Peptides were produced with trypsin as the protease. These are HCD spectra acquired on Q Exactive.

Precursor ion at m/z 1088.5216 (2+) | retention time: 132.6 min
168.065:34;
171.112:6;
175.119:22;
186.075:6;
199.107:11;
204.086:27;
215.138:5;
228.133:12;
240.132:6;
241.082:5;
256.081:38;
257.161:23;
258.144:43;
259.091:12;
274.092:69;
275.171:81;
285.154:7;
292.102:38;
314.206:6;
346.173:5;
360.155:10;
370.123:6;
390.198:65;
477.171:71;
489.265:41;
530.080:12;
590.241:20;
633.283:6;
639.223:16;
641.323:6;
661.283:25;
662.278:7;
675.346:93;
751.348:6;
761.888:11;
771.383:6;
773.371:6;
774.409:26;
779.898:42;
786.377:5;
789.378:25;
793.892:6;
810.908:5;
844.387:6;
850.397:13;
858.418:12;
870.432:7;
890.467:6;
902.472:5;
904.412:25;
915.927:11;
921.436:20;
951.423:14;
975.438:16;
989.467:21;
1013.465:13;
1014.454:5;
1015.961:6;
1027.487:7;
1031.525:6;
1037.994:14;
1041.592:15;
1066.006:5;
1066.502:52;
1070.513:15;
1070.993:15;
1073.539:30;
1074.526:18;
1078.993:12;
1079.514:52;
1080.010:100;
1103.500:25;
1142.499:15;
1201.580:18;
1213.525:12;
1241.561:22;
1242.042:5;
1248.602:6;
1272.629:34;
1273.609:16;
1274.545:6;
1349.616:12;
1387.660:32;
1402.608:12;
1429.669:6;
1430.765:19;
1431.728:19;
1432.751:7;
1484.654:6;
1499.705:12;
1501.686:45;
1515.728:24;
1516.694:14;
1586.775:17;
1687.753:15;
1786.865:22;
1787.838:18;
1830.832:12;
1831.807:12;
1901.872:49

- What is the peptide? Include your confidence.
  TPFDEAKDAQGNQVWVDQK
Probability: 99%

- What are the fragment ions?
  parent-NH3^2	1080.01
y5	675.35
y2	275.17
y3	390.20
parent-H2O^2	1079.51
b17	1901.87
b14	1501.69
y2-NH3	258.14
y4	489.27
y11	1272.63
y12	1387.66
y9	1073.54
y6	774.41
b8	904.41
b6	661.28
b7	789.38
b10	1103.50
y13	1515.73
y2-H2O	257.16
b16	1786.87
y17^2	989.47
b5	590.24
y10	1201.58
y14	1586.78
b9	975.44
b15	1687.75
b11-H2O	1142.50
b17^2	951.42
y18^2	1037.99
y15^2	858.42
b13	1402.61
y16	1830.83
int(QV)	228.13
y16^2	915.93
b2	199.11
int(PFD)	360.16
y14^2	793.89
b15^2	844.39
b14^2	751.35
b14-NH3	1484.65
a2	171.11
b12	1274.55
a6	633.28
y7	902.47
b3	346.17

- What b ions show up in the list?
  b2, b3, b5, b6, b7, b8, b9, b10, b12, b13, b14, b15, b16 and b17.

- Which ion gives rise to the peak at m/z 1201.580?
  For m/z 1201.580, the assignment is y10: the last 10 residues (QGNQVWVDQK), charge 1+.